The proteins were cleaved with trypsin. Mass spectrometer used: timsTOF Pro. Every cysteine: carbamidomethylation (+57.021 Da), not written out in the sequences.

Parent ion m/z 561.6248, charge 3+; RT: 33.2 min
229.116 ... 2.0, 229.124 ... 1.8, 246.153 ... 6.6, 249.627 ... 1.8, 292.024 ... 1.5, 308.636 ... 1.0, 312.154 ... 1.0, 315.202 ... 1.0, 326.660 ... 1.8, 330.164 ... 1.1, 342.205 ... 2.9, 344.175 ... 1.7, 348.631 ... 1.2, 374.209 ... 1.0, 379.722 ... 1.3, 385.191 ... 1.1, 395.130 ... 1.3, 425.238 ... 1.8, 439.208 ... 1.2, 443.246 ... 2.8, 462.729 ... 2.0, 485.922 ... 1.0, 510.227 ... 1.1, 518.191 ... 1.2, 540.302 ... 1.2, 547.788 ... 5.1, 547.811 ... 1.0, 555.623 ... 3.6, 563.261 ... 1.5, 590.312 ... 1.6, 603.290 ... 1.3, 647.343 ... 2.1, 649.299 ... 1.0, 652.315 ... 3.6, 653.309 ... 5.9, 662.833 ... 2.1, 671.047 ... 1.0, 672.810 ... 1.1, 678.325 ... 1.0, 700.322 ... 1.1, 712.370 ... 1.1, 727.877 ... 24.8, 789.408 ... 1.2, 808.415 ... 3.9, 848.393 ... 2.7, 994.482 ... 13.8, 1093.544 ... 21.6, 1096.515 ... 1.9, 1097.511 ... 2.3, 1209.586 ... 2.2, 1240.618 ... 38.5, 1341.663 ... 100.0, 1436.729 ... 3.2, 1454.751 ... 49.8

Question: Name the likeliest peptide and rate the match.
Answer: {"DLITFVADRPGHDAR": "99%"}

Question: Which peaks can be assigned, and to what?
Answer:
1341.663  y12
1454.751  y13
1240.618  y11
727.877  y13++
1093.544  y10
994.482  y9
246.153  y2
808.415  y7
555.623  prec-H2O+++
652.315  y6
1436.729  y13-H2O
342.205  b3
443.246  b4
662.833  y12-NH3++
229.116  b2
326.660  y6++
425.238  b4-H2O
249.627  y4++
590.312  b5

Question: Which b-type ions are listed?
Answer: b2, b3, b4 and b5.

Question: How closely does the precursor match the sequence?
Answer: theoretical_mz=561.6251; error=-0.6 ppm.

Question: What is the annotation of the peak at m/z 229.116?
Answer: The annotation at m/z 229.116 is b2, which stands for the first 2 residues (DL), charge 1+.